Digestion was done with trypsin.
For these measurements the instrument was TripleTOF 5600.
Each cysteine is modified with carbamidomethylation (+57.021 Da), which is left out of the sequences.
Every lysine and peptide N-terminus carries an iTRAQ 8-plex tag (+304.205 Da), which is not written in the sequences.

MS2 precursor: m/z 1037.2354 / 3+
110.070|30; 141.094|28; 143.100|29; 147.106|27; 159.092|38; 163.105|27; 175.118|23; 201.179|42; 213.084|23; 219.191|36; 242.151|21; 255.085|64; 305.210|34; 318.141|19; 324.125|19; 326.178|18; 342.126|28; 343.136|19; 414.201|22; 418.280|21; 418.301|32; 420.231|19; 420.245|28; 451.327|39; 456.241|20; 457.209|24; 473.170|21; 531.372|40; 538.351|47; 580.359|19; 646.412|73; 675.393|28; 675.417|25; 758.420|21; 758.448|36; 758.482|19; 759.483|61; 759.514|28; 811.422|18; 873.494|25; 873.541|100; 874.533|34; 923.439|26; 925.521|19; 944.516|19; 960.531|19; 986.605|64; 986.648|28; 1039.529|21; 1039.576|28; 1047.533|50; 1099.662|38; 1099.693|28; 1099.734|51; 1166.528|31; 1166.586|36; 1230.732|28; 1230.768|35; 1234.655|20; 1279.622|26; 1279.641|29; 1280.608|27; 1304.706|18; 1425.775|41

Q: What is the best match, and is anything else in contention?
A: LIDLNLLMPDEISWLNSYHSK
Chance of being right: 0.99

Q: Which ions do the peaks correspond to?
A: 110.070: Imm-H, 159.092: Imm-W, 418.301: b(1), 451.327: y(1), 457.209: internal LMPD, 473.170: internal MPDE, 531.372: b(2), 538.351: y(2), 646.412: b(3), 675.417: y(3), 759.483: b(4), 873.541: b(5), 925.521: y(5), 986.605: b(6), 1039.529: y(6), 1099.693: b(7), 1230.732: b(8), 1425.775: b(10)-NH3